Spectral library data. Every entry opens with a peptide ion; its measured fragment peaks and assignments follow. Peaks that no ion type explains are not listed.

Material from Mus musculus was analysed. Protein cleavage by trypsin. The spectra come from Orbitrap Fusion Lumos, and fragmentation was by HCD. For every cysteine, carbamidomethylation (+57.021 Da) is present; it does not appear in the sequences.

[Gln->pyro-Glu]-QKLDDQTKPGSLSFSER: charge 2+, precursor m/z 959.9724
175.117 10 y1
468.242 7 b4
538.258 4 y4
583.269 10 b5
625.290 5 y5
660.331 4 y12-NH3(2+)
711.329 3 b6
726.352 5 y13(2+)
794.362 8 b7-H2O
812.372 5 b7
882.420 7 y8
940.466 21 b8
950.965 14 parent-H2O(2+)
979.476 100 y9
1107.568 12 y10
1208.620 11 y11
1336.674 11 y12
Confidence: 0.99

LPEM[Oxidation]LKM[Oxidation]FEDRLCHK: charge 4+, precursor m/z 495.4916
183.148 12 a2
266.159 13 y2-H2O
284.170 16 y2
357.195 14 y5(2+)
374.136 50 internal-PEM[Oxidation]
405.704 15 y6-H2O(2+)
414.708 29 y6(2+)
467.220 23 y14(4+)
467.471 28 y14(4+) 13C
487.219 23 b4
543.758 12 y8-H2O(2+)
544.258 16 y8-H2O(2+) 13C
547.260 13 y12(3+)
552.763 26 y8(2+)
590.275 24 y13(3+)
594.282 34 y9-CH4SO(2+)
615.313 11 internal-PEM[Oxidation]LK
622.625 100 y14(3+)
626.281 34 y9(2+)
658.328 24 y10-CH4SO(2+)
681.322 13 y10-H2O(2+)
690.327 25 y10(2+)
713.380 13 y5
714.867 24 y11-CH4SO(2+)
746.865 28 y11(2+)
788.387 57 y12-CH4SO(2+)
811.379 11 y6-NH3
820.387 19 y12(2+)
820.895 30 y12(2+) 13C
852.907 31 y13-CH4SO(2+)
875.903 10 y13-H2O(2+)
884.906 12 y13(2+)
885.409 15 y13(2+) 13C
957.450 10 y7
1104.519 12 y8
1187.552 21 y9-CH4SO
Confidence: 0.99